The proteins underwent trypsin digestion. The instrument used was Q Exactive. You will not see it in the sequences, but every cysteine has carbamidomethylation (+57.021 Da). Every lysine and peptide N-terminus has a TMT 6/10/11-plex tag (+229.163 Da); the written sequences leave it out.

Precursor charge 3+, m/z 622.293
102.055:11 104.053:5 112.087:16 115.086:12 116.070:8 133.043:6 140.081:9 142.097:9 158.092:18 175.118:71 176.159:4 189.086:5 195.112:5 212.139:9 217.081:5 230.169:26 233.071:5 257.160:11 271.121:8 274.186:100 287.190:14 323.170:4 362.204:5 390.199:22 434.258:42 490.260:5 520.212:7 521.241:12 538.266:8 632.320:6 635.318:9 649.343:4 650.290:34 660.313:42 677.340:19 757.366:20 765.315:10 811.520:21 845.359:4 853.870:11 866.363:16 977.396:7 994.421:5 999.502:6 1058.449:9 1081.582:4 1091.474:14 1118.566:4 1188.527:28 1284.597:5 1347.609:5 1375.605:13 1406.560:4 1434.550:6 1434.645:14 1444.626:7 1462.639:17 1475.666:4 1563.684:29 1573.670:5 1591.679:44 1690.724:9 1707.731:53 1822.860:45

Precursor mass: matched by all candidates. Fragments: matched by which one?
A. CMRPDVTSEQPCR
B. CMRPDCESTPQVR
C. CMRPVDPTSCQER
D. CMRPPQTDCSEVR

Answer: D
For the b and y ions, the match counts are 8 for A, 10 for B, 8 for C and 17 for D.

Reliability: near certain
Annotated peaks: 175.118 is y1+, 274.186 is y2+, 490.260 is y4+, 650.290 is y5+, 765.315 is y6+, 866.363 is y7+, 994.421 is y8+, 1091.474 is y9+, 1188.527 is y10+, 1475.666 is y12+, 390.199 is b1+, 521.241 is b2+, 677.340 is b3+, 999.502 is b6+, 1375.605 is b9+, 1462.639 is b10+, 1591.679 is b11+, 158.092 is y1-NH3+, 257.160 is y2-NH3+, 977.396 is y8-NH3+, 660.313 is b3-NH3+, 757.366 is b4-NH3+, 1444.626 is b10-H2O+, 1573.670 is b11-H2O+, 362.204 is a1+, 649.343 is a3+, 1347.609 is a9+, 1434.645 is a10+, 1563.684 is a11+, 189.086 is internal TD-CO, 195.112 is internal PP, 217.081 is internal TD, 323.170 is internal PPQ, 102.055 is imm(E), 104.053 is imm(M), 112.087 is imm(R-NH3), 133.043 is imm(C(cam)), 230.169 is whole tag